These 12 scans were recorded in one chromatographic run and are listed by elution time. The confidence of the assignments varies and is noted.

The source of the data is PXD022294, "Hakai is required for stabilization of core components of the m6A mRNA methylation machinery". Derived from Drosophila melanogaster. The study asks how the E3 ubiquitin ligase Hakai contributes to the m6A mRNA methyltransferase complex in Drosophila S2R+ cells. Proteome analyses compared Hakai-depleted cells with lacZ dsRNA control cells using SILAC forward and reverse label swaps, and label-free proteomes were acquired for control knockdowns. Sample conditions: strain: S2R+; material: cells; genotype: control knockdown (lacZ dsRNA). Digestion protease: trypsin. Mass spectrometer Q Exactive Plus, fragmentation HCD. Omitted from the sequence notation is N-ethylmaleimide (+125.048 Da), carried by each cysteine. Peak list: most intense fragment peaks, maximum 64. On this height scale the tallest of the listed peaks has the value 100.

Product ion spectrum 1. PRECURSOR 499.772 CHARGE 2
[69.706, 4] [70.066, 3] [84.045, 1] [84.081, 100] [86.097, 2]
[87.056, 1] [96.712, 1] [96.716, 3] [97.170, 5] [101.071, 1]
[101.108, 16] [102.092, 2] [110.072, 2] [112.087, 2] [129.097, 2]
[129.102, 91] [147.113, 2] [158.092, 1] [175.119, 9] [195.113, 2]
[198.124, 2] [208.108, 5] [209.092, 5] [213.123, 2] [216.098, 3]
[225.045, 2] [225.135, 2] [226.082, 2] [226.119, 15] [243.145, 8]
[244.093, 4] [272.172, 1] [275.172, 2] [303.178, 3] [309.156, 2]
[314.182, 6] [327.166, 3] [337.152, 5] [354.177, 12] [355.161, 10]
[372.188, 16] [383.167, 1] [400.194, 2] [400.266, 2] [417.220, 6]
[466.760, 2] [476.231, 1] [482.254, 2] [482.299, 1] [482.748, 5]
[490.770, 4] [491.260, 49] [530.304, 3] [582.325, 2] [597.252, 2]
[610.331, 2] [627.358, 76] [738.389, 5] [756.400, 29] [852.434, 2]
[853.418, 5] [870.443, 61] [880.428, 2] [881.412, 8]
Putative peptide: KNEPINQR, probability 0.99
Ion assignments: [(70.066, "immonium P"), (84.045, "immonium E-H2O"), (84.081, "immonium K-NH3"), (86.097, "immonium L/I"), (87.056, "immonium N"), (101.071, "immonium Q"), (101.108, "a1"), (112.087, "immonium R-NH3"), (158.092, "y1-NH3"), (175.119, "y1"), (216.098, "int. NE-CO"), (225.135, "b2-H2O"), (226.082, "int. NE-H2O"), (226.119, "b2-NH3"), (243.145, "b2"), (244.093, "int. NE"), (303.178, "y2"), (314.182, "y5++"), (354.177, "b3-H2O"), (355.161, "b3-NH3"), (372.188, "b3"), (400.194, "y3-NH3"), (417.220, "y3"), (490.770, "p-H2O++"), (491.260, "p-NH3++"), (530.304, "y4"), (582.325, "b5"), (610.331, "y5-NH3"), (627.358, "y5"), (738.389, "y6-H2O"), (756.400, "y6"), (852.434, "y7-H2O"), (853.418, "y7-NH3"), (870.443, "y7")]

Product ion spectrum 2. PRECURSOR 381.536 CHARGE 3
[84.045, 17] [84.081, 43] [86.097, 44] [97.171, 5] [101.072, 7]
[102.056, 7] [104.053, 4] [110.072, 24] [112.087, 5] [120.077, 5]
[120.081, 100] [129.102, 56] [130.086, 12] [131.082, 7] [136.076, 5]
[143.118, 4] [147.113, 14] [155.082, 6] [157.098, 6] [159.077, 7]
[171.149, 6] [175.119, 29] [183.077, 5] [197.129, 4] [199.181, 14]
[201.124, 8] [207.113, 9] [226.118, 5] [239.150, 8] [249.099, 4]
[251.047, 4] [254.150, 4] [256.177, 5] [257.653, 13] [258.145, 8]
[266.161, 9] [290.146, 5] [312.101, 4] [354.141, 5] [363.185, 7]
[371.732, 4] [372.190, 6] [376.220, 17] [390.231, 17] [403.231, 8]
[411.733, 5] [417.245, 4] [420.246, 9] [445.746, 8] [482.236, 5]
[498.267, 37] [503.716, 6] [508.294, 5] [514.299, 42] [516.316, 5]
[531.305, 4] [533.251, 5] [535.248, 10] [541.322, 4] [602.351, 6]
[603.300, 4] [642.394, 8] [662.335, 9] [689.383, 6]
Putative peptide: FSEHKPIER, probability 0.99
Ion assignments: [(84.045, "immonium E-H2O"), (84.081, "immonium K-NH3"), (86.097, "immonium L/I"), (102.056, "immonium E"), (110.072, "immonium H"), (112.087, "immonium R-NH3"), (120.081, "immonium F"), (175.119, "y1"), (207.113, "a2"), (257.653, "y4++"), (266.161, "int. HK"), (354.141, "int. SEH"), (390.231, "y6++"), (417.245, "y3"), (445.746, "y7-H2O++"), (482.236, "int. SEHK"), (498.267, "y8++"), (514.299, "y4"), (642.394, "y5")]

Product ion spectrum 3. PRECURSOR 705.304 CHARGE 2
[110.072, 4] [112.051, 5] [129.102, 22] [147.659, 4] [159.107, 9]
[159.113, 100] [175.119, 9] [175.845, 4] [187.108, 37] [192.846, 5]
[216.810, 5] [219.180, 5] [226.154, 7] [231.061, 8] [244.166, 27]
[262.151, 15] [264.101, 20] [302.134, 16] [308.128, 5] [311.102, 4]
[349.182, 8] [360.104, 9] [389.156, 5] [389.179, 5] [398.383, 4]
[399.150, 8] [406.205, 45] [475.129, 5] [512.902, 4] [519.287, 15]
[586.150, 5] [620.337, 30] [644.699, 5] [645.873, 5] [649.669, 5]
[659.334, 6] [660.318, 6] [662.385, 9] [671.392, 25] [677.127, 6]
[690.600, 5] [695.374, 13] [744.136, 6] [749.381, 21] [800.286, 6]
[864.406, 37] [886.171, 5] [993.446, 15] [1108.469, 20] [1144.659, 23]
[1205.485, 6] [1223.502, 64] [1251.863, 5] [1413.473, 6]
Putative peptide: SVDDEDETIGSSR, probability 0.99
Ion assignments: [(159.113, "a2"), (175.119, "y1"), (187.108, "b2"), (231.061, "int. DD"), (262.151, "y2"), (302.134, "b3"), (349.182, "y3"), (360.104, "int. DDE"), (389.179, "y4-NH3"), (399.150, "b4-H2O"), (406.205, "y4"), (475.129, "int. DDED"), (519.287, "y5"), (620.337, "y6"), (749.381, "y7"), (864.406, "y8"), (993.446, "y9"), (1108.469, "y10"), (1205.485, "y11-H2O"), (1223.502, "y11")]

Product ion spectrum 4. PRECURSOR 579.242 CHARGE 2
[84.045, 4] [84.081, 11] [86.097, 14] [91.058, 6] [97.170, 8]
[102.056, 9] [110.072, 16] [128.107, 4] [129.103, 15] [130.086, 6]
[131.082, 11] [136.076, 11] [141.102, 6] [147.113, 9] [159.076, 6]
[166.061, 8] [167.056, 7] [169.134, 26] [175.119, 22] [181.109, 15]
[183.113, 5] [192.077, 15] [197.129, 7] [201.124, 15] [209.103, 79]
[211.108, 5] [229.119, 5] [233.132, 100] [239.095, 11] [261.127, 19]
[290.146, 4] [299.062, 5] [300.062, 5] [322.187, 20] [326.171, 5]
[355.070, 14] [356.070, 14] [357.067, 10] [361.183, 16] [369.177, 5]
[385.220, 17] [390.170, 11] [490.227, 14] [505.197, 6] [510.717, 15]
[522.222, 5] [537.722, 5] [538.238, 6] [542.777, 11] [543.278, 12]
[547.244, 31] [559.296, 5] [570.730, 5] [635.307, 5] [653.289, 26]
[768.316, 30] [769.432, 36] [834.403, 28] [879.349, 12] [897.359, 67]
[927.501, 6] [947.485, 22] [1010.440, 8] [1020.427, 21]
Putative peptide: M(ox)IEDYEADR, probability 0.99
Ion assignments: [(84.045, "immonium E-H2O"), (86.097, "immonium L/I"), (102.056, "immonium E"), (136.076, "immonium Y"), (175.119, "y1"), (197.129, "b2-CH4SO"), (233.132, "a2"), (261.127, "b2"), (290.146, "y2"), (326.171, "b3-CH4SO"), (361.183, "y3"), (390.170, "b3"), (490.227, "y4"), (505.197, "b4"), (547.244, "p-CH4SO++"), (570.730, "p-NH3++"), (653.289, "y5"), (768.316, "y6"), (879.349, "y7-H2O"), (897.359, "y7"), (1010.440, "y8")]

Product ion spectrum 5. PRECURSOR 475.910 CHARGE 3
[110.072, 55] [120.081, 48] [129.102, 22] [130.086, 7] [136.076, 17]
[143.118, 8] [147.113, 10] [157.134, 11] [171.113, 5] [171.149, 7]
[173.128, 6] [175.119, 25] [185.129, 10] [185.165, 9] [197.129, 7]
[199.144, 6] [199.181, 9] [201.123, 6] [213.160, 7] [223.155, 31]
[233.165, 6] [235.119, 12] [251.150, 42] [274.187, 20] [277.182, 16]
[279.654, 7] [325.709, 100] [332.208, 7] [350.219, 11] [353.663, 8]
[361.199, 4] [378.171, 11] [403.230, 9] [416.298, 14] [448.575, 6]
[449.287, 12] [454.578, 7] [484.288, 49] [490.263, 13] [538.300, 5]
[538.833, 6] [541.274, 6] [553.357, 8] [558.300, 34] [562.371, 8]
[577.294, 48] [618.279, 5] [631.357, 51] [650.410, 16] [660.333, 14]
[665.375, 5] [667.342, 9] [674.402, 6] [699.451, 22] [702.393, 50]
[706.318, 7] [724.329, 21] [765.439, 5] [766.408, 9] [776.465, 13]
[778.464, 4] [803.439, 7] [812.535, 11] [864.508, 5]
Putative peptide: RVIDFAM(ox)SSEVR, probability 0.99
Ion assignments: [(120.081, "b2-NH3++"), (175.119, "y1"), (274.187, "y2"), (353.663, "y6-H2O++"), (403.230, "y3"), (454.578, "p-CH4SO+++"), (484.288, "b4"), (490.263, "y4"), (577.294, "y5"), (631.357, "b5"), (660.333, "y6-CH4SO"), (674.402, "a6"), (702.393, "b6"), (706.318, "y6-H2O"), (724.329, "y6")]
Likely also present: HLVVIVDPHIKR, 3+, precursor 475.96. Ions: b2 251.150, b3 350.219, y3 416.298, b4 449.287, y4 553.357, b5 562.371, y5 650.410, y6 765.439, b7 776.465, y7 864.508

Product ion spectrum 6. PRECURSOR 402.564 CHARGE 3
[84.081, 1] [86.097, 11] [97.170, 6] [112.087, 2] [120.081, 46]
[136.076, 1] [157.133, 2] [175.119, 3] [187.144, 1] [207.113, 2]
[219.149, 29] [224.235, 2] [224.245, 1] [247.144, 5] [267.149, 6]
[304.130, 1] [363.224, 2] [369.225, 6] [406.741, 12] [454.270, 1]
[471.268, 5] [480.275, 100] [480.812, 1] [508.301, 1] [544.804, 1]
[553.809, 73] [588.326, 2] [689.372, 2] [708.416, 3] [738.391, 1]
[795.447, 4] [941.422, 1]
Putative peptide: VFFSSIRPPR, probability 0.99
Ion assignments: [(86.097, "immonium L/I"), (112.087, "immonium R-NH3"), (120.081, "immonium F"), (175.119, "y1"), (219.149, "a2"), (247.144, "b2"), (363.224, "y6++"), (369.225, "y3"), (406.741, "y7++"), (471.268, "y8-H2O++"), (480.275, "y8++"), (508.301, "y4-NH3"), (544.804, "y9-H2O++"), (553.809, "y9++"), (708.416, "y6-NH3"), (795.447, "y7-NH3")]

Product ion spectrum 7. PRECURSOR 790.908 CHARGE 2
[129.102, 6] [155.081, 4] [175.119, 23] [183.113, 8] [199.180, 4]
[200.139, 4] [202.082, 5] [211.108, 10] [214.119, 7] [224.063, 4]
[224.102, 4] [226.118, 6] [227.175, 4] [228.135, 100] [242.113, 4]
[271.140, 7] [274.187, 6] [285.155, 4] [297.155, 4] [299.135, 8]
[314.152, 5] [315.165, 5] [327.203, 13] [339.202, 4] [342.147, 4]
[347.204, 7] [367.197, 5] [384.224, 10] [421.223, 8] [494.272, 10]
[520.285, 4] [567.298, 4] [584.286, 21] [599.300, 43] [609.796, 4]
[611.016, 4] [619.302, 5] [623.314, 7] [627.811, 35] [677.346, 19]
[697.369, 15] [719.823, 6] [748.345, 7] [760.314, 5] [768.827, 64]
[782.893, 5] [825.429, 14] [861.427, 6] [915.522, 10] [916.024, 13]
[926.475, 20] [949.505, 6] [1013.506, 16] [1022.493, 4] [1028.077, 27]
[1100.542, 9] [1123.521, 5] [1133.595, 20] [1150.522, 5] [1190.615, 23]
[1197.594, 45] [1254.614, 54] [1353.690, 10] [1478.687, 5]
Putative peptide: LNVGPSSTQLYM(ox)VR, probability 0.99
Ion assignments: [(155.081, "int. GP"), (175.119, "y1"), (200.139, "a2"), (211.108, "b2-NH3"), (214.119, "int. NV"), (224.102, "int. GPS-H2O"), (228.135, "b2"), (242.113, "int. GPS"), (271.140, "int. NVG"), (274.187, "y2"), (327.203, "b3"), (367.197, "b4-NH3"), (384.224, "b4"), (421.223, "y3"), (520.285, "y4-CH4SO"), (567.298, "y10-CH4SO++"), (584.286, "y4"), (599.300, "y10++"), (619.302, "y11-NH3++"), (627.811, "y11++"), (677.346, "y12++"), (697.369, "y5"), (825.429, "y6"), (926.475, "y7"), (949.505, "y8-CH4SO"), (1013.506, "y8"), (1100.542, "y9"), (1133.595, "y10-CH4SO"), (1190.615, "y11-CH4SO"), (1197.594, "y10"), (1254.614, "y11"), (1353.690, "y12")]

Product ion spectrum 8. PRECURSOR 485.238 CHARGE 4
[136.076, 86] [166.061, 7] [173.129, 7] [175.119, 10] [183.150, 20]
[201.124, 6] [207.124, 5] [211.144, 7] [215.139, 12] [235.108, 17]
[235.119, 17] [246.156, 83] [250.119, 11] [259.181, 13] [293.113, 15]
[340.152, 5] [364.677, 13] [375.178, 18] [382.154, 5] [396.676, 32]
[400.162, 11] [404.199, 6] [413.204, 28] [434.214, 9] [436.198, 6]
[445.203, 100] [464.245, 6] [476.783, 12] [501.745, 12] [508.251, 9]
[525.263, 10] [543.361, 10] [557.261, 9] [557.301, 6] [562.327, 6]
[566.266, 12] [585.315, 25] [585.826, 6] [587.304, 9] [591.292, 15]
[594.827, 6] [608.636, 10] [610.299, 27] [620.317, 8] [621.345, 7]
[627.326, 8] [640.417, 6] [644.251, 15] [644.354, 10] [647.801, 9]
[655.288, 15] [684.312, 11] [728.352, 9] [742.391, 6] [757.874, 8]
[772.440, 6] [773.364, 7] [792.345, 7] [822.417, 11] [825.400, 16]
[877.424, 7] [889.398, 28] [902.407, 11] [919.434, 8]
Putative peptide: NYRPLYEIPHM(ox)FDAR, probability 0.99
Ion assignments: [(136.076, "immonium Y"), (175.119, "y1"), (183.150, "int. PL-CO"), (207.124, "int. PH-CO"), (211.144, "int. PL"), (235.119, "int. PH"), (246.156, "y2"), (250.119, "a2"), (293.113, "int. YE"), (364.677, "y6-CH4SO++"), (382.154, "int. PHM(ox)"), (396.676, "y6++"), (413.204, "y7-CH4SO++"), (434.214, "b3"), (436.198, "y7-H2O++"), (445.203, "y7++"), (501.745, "y8++"), (508.251, "y4"), (557.261, "y9-H2O++"), (566.266, "y9++"), (591.292, "y5-CH4SO"), (608.636, "y14+++"), (627.326, "b5-NH3"), (644.251, "int. PHM(ox)FD"), (644.354, "b5"), (647.801, "y10++"), (655.288, "y5"), (728.352, "y6-CH4SO"), (792.345, "y6"), (825.400, "y7-CH4SO"), (889.398, "y7"), (919.434, "b7-NH3")]

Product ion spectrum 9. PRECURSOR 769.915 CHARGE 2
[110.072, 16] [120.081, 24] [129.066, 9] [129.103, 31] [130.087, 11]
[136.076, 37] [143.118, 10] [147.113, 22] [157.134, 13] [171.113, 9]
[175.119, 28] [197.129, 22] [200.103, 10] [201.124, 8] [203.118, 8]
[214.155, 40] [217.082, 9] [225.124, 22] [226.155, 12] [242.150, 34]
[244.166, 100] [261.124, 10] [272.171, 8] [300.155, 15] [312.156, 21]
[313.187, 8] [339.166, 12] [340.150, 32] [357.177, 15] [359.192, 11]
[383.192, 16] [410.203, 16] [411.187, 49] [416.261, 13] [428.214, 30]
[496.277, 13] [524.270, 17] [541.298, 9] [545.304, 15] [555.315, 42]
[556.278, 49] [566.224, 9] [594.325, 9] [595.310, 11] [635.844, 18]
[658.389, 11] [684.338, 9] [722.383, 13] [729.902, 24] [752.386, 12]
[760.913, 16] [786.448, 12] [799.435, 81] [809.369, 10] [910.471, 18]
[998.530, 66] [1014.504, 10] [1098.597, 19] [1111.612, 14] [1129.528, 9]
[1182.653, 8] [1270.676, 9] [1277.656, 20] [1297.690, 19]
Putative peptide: QLDAIAQPFPVDPK, probability 0.99
Ion assignments: [(120.081, "immonium F"), (129.103, "y1-H2O"), (130.087, "y1-NH3"), (147.113, "y1"), (197.129, "int. PV"), (200.103, "int. AQ"), (214.155, "a2"), (225.124, "b2-NH3"), (226.155, "y2-H2O"), (242.150, "b2"), (244.166, "y2"), (300.155, "int. LDA"), (312.156, "int. PVD"), (313.187, "int. IAQ"), (339.166, "b3-H2O"), (340.150, "b3-NH3"), (357.177, "b3"), (359.192, "y3"), (410.203, "b4-H2O"), (411.187, "b4-NH3"), (428.214, "b4"), (524.270, "b5-NH3"), (541.298, "b5"), (555.315, "y5"), (556.278, "int. PFPVD"), (594.325, "b6-H2O"), (595.310, "b6-NH3"), (722.383, "b7-H2O"), (760.913, "p-H2O++"), (799.435, "y7"), (910.471, "y8-NH3"), (998.530, "y9"), (1111.612, "y10"), (1182.653, "y11"), (1277.656, "b12-H2O"), (1297.690, "y12")]

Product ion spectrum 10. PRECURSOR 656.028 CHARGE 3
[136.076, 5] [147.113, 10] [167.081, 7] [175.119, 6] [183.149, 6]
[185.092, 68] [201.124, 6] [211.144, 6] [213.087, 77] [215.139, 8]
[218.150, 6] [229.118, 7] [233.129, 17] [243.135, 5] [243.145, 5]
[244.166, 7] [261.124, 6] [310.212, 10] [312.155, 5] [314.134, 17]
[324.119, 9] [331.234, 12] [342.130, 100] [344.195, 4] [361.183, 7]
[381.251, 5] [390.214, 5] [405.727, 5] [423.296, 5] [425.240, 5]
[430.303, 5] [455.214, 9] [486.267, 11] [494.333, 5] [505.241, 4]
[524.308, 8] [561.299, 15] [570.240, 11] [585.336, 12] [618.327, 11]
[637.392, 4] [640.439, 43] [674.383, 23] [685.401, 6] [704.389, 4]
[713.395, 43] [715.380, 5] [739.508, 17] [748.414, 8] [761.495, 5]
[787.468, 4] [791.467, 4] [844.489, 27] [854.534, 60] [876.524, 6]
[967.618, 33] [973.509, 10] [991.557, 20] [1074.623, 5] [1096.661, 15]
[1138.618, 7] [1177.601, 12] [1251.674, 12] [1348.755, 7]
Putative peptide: LDNKFPIDFDLM(ox)ILKK, probability 0.90
Ion assignments: [(147.113, "y1"), (201.124, "a2"), (229.118, "b2"), (381.251, "y6++"), (405.727, "b7-H2O++"), (561.299, "y9-NH3++"), (618.327, "b5"), (715.380, "b6"), (748.414, "y12++"), (761.495, "y6"), (876.524, "y7"), (1074.623, "y9-CH4SO"), (1138.618, "y9"), (1348.755, "y11")]

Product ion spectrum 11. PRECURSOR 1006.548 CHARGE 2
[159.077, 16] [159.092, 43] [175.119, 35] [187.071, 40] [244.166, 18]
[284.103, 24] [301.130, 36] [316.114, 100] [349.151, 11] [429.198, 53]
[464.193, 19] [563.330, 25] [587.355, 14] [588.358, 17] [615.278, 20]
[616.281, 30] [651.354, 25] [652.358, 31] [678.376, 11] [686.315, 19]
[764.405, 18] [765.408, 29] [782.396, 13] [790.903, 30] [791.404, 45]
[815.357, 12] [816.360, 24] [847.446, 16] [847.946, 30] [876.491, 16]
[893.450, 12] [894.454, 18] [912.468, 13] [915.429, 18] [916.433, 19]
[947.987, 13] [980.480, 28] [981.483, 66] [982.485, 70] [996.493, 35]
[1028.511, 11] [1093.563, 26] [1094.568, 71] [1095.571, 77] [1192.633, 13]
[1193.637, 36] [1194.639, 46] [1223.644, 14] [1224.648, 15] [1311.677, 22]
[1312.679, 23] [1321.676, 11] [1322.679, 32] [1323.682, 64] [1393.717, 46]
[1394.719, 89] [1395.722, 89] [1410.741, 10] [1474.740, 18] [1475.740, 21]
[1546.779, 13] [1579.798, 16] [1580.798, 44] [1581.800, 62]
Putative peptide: LM(ox)PQVLQQLDAGTPFIPK, probability 0.60 / something else, probability 0.40
Ion assignments: [(244.166, "y2"), (876.491, "y16++"), (1393.717, "b13-H2O"), (1394.719, "b13-NH3"), (1395.722, "b13-NH3 13C"), (1410.741, "y13-NH3")]

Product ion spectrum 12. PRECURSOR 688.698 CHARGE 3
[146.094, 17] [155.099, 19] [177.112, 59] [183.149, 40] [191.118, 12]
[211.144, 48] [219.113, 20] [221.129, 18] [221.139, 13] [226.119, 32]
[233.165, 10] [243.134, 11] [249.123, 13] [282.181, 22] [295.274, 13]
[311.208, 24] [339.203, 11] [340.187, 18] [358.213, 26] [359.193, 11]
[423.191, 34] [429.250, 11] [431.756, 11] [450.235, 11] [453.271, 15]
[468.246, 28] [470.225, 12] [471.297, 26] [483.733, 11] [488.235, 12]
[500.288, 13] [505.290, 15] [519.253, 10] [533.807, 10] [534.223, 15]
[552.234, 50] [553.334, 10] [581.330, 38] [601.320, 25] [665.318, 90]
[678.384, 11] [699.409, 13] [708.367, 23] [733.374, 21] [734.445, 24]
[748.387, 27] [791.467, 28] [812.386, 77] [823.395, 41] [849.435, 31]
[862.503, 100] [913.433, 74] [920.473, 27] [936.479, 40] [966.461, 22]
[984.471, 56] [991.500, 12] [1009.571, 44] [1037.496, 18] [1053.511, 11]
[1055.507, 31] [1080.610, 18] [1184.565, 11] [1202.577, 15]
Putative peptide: AGPLELPLAFAATFIEM(ox)EK, probability 0.99
Ion assignments: [(183.149, "int. PL-CO"), (191.118, "int. AF-CO"), (211.144, "int. PL"), (219.113, "int. AF"), (221.129, "int. TF-CO"), (226.119, "b3"), (243.134, "int. LE"), (249.123, "int. TF"), (282.181, "int. PLA"), (311.208, "a4"), (339.203, "b4"), (340.187, "int. PLE"), (359.193, "y3-CH4SO"), (423.191, "y3"), (429.250, "int. PLAF"), (450.235, "b5-H2O"), (453.271, "int. PLEL"), (468.246, "b5"), (483.733, "y8-H2O++"), (488.235, "y4-CH4SO"), (500.288, "int. PLAFA"), (519.253, "y9-H2O++"), (534.223, "y4-H2O"), (552.234, "y4"), (553.334, "a6"), (581.330, "b6"), (601.320, "y5-CH4SO"), (665.318, "y5"), (678.384, "b7"), (733.374, "y13-H2O++"), (748.387, "y6-CH4SO"), (791.467, "b8"), (812.386, "y6"), (849.435, "y7-CH4SO"), (862.503, "b9"), (913.433, "y7"), (920.473, "y8-CH4SO"), (966.461, "y8-H2O"), (984.471, "y8"), (1009.571, "b10"), (1037.496, "y9-H2O"), (1055.507, "y9"), (1080.610, "b11"), (1184.565, "y10-H2O"), (1202.577, "y10")]